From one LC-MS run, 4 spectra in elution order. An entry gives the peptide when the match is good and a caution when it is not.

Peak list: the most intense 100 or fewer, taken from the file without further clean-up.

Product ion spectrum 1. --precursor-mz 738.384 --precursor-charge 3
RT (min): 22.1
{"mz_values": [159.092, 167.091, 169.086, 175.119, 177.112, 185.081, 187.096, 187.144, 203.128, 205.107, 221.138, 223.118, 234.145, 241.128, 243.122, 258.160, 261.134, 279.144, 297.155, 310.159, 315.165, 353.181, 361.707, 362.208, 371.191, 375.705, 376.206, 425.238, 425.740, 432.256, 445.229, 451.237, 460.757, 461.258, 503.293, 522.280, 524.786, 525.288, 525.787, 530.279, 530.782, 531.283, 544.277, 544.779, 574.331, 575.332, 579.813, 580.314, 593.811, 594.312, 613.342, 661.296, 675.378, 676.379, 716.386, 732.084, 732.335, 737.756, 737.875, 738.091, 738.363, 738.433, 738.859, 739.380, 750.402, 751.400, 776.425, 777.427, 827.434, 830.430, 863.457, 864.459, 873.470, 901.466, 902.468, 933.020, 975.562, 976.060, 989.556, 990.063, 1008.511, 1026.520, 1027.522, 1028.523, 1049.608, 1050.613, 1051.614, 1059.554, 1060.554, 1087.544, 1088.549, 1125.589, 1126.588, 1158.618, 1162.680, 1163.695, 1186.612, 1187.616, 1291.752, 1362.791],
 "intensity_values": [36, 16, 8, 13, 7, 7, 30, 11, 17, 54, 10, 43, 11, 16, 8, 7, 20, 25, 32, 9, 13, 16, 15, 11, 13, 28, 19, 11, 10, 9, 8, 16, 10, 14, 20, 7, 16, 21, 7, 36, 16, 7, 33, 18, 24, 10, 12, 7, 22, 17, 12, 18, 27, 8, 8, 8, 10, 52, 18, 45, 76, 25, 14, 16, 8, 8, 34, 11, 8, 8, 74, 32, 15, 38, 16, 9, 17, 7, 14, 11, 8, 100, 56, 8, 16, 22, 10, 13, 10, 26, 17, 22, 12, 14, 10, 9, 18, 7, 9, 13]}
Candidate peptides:
  C[+57.0215]KRTVAGGAWVYSTTAAASVR via the M+1 peak 0.99
Formula: C95H154N30O29S; Matched intensity: 46%; Organism: Drosophila melanogaster; Neutral mass: 2212.130 Da (M+1 peak); Stretches of unproven order: C1-R3, T4-A6, A18-V20
Ions assigned: [(159.092, "imm W"), (175.119, "y1"), (223.118, "b3²⁺"), (315.165, "internal TAAA"), (432.256, "y4"), (445.229, "b3"), (451.237, "b9²⁺"), (503.293, "y5"), (544.277, "b10²⁺"), (544.779, "b10²⁺ isotope"), (574.331, "y6"), (575.332, "y6 isotope"), (593.811, "b11²⁺"), (594.312, "b11²⁺ isotope"), (675.378, "y7"), (676.379, "y7 isotope"), (716.386, "b6"), (776.425, "y8"), (777.427, "y8 isotope"), (830.430, "b8"), (863.457, "y9"), (864.459, "y9 isotope"), (873.470, "a9"), (901.466, "b9"), (902.468, "b9 isotope"), (1008.511, "y10-H2O"), (1026.520, "y10"), (1027.522, "y10 isotope"), (1028.523, "y10 2nd isotope"), (1059.554, "a10"), (1060.554, "a10 isotope"), (1087.544, "b10"), (1088.549, "b10 isotope"), (1125.589, "y11"), (1126.588, "y11 isotope"), (1158.618, "a11"), (1186.612, "b11"), (1187.616, "b11 isotope")]

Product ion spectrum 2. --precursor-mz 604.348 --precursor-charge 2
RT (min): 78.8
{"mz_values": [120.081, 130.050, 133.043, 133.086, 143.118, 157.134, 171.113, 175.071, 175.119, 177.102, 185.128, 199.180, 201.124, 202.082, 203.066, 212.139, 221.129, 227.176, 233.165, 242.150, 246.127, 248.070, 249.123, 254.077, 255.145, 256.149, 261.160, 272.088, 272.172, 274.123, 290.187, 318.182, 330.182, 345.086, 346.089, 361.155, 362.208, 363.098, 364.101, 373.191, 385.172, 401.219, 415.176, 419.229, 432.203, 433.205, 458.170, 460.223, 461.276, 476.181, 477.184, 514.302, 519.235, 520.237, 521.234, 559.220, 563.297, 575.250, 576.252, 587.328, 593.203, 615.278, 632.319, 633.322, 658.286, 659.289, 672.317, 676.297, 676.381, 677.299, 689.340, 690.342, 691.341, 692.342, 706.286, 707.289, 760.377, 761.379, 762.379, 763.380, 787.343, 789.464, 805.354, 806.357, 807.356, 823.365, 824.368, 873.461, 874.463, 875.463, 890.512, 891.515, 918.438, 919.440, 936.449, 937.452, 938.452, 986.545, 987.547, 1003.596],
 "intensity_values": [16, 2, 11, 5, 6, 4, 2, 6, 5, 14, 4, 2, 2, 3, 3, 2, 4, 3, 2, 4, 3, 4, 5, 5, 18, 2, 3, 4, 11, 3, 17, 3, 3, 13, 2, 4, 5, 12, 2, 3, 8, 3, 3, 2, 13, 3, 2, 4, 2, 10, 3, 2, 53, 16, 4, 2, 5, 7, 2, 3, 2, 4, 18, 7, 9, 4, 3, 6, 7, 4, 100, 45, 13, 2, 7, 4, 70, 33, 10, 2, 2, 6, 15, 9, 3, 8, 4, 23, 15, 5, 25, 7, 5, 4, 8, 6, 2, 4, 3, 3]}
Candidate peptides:
  [+57.0215]-FLTLLMASVR 0.75
Neutral mass: 1206.681 Da
Ions assigned: [(120.081, "imm F"), (175.119, "y1"), (177.102, "a1"), (290.187, "a2"), (318.182, "b2"), (330.182, "y6-NH3²⁺"), (401.219, "b3-H2O"), (419.229, "b3"), (514.302, "b4-H2O"), (563.297, "y5"), (676.381, "y6"), (789.464, "y7"), (890.512, "y8"), (891.515, "y8 isotope"), (1003.596, "y9")]

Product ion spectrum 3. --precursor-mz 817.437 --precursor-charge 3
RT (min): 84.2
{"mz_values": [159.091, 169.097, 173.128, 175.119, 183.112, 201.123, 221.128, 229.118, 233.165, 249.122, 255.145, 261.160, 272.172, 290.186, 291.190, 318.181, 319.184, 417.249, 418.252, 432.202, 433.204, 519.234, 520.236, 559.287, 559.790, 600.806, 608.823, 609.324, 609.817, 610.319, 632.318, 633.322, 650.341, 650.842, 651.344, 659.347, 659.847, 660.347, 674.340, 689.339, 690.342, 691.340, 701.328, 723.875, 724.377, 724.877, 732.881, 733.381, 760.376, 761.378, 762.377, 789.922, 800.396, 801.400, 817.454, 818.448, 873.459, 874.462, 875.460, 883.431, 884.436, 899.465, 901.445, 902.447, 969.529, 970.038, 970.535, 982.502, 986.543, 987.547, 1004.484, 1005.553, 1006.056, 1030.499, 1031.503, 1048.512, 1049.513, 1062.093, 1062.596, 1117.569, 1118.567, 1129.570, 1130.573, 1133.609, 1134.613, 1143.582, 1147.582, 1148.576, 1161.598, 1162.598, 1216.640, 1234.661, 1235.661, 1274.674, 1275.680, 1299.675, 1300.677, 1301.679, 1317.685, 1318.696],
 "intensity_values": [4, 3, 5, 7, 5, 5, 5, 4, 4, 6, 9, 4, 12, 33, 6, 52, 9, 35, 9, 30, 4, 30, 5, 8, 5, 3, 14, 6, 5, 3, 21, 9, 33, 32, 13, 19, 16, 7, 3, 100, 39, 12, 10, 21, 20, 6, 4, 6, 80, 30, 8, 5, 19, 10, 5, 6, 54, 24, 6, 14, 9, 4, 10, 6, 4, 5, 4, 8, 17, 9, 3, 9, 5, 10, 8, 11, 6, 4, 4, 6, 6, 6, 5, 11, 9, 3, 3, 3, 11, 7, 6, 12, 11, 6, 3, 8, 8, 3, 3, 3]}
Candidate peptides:
  [+57.0215]-IFVPKDSC[+57.0215]LVTFLLAGISC[+57.0215]PR 0.70
Neutral mass: 2449.289 Da
Ions assigned: [(173.128, "internal VT-CO"), (175.119, "y1"), (183.112, "internal VT-H2O"), (201.123, "internal VT"), (221.128, "internal TF-CO"), (233.165, "internal FL-CO"), (249.122, "internal TF"), (255.145, "y2-NH3"), (261.160, "internal FL"), (272.172, "y2"), (290.186, "a2"), (291.190, "a2 isotope"), (318.181, "b2"), (319.184, "b2 isotope"), (417.249, "b3"), (418.252, "b3 isotope"), (432.202, "y3"), (433.204, "y3 isotope"), (519.234, "y4"), (520.236, "y4 isotope"), (559.287, "b9²⁺"), (559.790, "b9²⁺ isotope"), (608.823, "b10²⁺"), (609.324, "b10²⁺ isotope"), (632.318, "y5"), (633.322, "y5 isotope"), (650.341, "b11-H2O²⁺"), (650.842, "b11-H2O²⁺ isotope"), (651.344, "b11-H2O²⁺ 2nd isotope"), (659.347, "b11²⁺"), (659.847, "b11²⁺ isotope"), (660.347, "b11²⁺ 2nd isotope"), (689.339, "y6"), (690.342, "y6 isotope"), (691.340, "y6 2nd isotope"), (701.328, "internal PKDSC[+57.0215]L"), (723.875, "b12-H2O²⁺"), (724.377, "b12-H2O²⁺ isotope"), (724.877, "b12-H2O²⁺ 2nd isotope"), (732.881, "b12²⁺"), (733.381, "b12²⁺ isotope"), (760.376, "y7"), (761.378, "y7 isotope"), (762.377, "y7 2nd isotope"), (873.459, "y8"), (874.462, "y8 isotope"), (875.460, "y8 2nd isotope"), (986.543, "y9"), (987.547, "y9 isotope"), (1004.484, "b8"), (1117.569, "b9"), (1118.567, "b9 isotope"), (1133.609, "y10"), (1134.613, "y10 isotope"), (1216.640, "b10"), (1234.661, "y11"), (1235.661, "y11 isotope"), (1299.675, "b11-H2O"), (1300.677, "b11-H2O isotope"), (1301.679, "b11-H2O 2nd isotope"), (1317.685, "b11"), (1318.696, "b11 isotope")]

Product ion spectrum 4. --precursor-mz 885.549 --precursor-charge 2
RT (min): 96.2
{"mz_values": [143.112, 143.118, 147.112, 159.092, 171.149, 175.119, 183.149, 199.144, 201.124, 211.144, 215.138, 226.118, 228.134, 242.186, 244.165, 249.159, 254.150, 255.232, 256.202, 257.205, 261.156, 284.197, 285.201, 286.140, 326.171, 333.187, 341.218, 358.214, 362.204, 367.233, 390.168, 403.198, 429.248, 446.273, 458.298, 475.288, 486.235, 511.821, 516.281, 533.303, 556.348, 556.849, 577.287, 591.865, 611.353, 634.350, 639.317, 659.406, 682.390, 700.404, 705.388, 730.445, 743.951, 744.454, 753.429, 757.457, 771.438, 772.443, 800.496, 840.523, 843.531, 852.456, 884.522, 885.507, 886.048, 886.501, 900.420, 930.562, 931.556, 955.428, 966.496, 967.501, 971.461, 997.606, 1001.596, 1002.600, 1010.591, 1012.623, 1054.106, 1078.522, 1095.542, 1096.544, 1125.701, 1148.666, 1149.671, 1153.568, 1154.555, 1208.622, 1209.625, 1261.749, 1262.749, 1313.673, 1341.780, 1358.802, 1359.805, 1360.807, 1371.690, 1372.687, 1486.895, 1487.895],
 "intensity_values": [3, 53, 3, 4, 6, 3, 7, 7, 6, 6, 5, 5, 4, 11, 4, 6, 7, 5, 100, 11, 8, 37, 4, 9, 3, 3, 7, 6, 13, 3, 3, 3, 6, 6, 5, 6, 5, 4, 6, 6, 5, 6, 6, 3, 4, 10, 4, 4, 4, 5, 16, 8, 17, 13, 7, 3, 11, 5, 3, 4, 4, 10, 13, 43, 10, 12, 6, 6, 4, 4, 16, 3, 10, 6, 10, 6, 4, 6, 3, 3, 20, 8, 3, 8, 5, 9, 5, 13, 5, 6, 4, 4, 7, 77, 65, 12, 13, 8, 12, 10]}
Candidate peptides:
  [+57.0215]-ILKPLFASIAALITNK 0.85
Formula: C84H144N20O21; Matched intensity: 57%; Organism: Drosophila melanogaster; Neutral mass: 1769.083 Da; Stretches of unproven order: none
Ions assigned: [(143.118, "a1"), (147.112, "y1"), (183.149, "internal PL-CO"), (201.124, "internal SI"), (211.144, "internal PL"), (215.138, "internal IT"), (242.186, "internal LK"), (256.202, "a2"), (257.205, "a2 isotope"), (261.156, "y2"), (284.197, "b2"), (285.201, "b2 isotope"), (358.214, "internal PLF"), (362.204, "y3"), (429.248, "internal PLFA"), (475.288, "y4"), (511.821, "b9-H2O²⁺"), (516.281, "internal PLFAS"), (556.348, "b10²⁺"), (556.849, "b10²⁺ isotope"), (591.865, "b11²⁺"), (659.406, "y6"), (730.445, "y7"), (743.951, "y14²⁺"), (744.454, "y14²⁺ isotope"), (800.496, "y15²⁺"), (843.531, "y8"), (930.562, "y9"), (1001.596, "y10"), (1002.600, "y10 isotope"), (1148.666, "y11"), (1149.671, "y11 isotope"), (1261.749, "y12"), (1262.749, "y12 isotope"), (1341.780, "y13-NH3"), (1358.802, "y13"), (1359.805, "y13 isotope"), (1360.807, "y13 2nd isotope"), (1486.895, "y14"), (1487.895, "y14 isotope")]

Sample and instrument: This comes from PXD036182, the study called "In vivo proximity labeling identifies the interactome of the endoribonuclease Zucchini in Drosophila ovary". The sample under study is from Drosophila melanogaster. The sample: material: ovary; genotype: transgenic Zucchini-TurboID; treatment: bait: Zucchini-TurboID; extract: streptavidin-enriched biotinylated peptides. Digestion enzyme: trypsin. Instrument used: Orbitrap Eclipse. Fragmentation used: HCD.